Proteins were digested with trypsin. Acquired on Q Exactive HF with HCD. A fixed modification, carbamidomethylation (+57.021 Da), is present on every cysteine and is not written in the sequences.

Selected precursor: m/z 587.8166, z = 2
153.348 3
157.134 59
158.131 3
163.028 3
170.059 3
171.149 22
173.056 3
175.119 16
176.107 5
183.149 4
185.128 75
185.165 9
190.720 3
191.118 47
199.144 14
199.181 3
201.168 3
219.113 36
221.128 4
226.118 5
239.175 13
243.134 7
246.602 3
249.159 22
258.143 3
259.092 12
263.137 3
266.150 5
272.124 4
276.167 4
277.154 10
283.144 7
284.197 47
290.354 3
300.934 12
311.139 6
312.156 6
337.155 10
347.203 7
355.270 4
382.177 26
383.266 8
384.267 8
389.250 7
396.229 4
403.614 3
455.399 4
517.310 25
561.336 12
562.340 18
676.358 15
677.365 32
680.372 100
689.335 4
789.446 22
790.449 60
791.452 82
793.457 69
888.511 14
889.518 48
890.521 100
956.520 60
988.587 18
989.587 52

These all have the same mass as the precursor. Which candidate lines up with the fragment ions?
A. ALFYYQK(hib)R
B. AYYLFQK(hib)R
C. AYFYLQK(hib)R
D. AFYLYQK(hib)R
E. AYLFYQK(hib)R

Pick D, AFYLYQK(hib)R.

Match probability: 90%
Annotated peaks:
  175.119 y1
  389.250 y2
  517.310 y3
  680.372 y4
  793.457 y5
  956.520 y6
  219.113 b2
  382.177 b3
  191.118 a2